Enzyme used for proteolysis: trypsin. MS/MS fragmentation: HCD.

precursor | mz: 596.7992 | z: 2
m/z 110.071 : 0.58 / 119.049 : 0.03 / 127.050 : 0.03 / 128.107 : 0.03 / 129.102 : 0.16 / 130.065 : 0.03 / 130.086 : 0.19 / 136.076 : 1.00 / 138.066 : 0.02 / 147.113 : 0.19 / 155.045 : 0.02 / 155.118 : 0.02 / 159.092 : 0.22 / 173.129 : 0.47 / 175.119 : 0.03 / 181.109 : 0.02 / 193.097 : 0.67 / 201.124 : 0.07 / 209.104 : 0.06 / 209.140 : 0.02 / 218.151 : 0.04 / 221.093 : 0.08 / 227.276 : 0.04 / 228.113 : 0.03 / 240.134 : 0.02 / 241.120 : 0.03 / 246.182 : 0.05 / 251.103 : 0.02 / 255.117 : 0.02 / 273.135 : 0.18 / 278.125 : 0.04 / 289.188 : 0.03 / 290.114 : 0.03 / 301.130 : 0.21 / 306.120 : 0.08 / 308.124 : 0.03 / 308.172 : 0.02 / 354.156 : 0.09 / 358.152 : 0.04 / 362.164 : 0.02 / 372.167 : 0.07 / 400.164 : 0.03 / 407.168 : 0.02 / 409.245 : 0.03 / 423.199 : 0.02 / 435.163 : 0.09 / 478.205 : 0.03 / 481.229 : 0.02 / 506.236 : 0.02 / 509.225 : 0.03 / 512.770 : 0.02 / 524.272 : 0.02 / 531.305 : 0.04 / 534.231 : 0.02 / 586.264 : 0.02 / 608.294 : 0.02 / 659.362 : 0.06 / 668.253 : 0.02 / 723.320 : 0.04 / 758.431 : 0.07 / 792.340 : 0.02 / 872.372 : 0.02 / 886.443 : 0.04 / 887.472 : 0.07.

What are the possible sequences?
[Gln->pyro-Glu]-QGHEVQGWLR
Confidence: 99%

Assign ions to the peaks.
110.071  Imm-H
159.092  Imm-W
435.163  b(4)+
306.120  b(3)+
372.167  internal QGW
758.431  y(6)+
887.472  y(7)+
659.362  y(5)+
531.305  y(4)+
278.125  a(3)+
175.119  y(1)+
407.168  a(4)+
423.199  internal GHEV
512.770  y(8)++
534.231  b(5)+
506.236  a(5)+

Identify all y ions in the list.
y1, y4, y5, y6, y7 and y8.

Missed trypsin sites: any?
No missed cleavages.